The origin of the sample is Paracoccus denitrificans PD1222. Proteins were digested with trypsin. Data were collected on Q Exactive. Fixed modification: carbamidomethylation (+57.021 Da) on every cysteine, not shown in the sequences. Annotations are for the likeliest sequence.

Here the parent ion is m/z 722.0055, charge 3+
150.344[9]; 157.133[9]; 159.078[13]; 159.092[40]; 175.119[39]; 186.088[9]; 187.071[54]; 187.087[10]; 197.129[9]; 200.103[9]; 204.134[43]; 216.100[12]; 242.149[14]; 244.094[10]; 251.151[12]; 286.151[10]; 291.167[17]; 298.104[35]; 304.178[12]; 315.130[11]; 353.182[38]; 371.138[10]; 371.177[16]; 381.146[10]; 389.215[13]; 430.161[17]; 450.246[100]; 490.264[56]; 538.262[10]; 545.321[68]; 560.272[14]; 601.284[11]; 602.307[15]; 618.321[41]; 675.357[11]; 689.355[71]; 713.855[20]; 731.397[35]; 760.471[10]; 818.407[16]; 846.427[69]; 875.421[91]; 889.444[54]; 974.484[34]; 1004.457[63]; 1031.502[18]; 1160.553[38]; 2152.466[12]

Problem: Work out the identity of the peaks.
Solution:
- y9, 875.42
- y7, 689.36
- b6, 846.43
- b4, 545.32
- y10, 1004.46
- y5, 490.26
- GE internal, 187.07
- y2, 204.13
- y6, 618.32
- immonium W, 159.09
- b9, 1160.55
- b5, 731.40
- b7, 974.48
- b8, 1031.50
- y8, 818.41
- LQ internal, 242.15
- y4, 389.22
- GE-CO internal, 159.08
- b2, 304.18
- TN internal, 216.10
- y6-NH3, 601.28
- QGE internal, 315.13
- DQ internal, 244.09
- AQ internal, 200.10
- QG internal, 186.09

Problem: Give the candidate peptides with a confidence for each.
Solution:
1) FRLQWDQGEEGEAQTNAGK - 99%

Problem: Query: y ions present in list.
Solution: y2, y4, y5, y6, y7, y8, y9 and y10.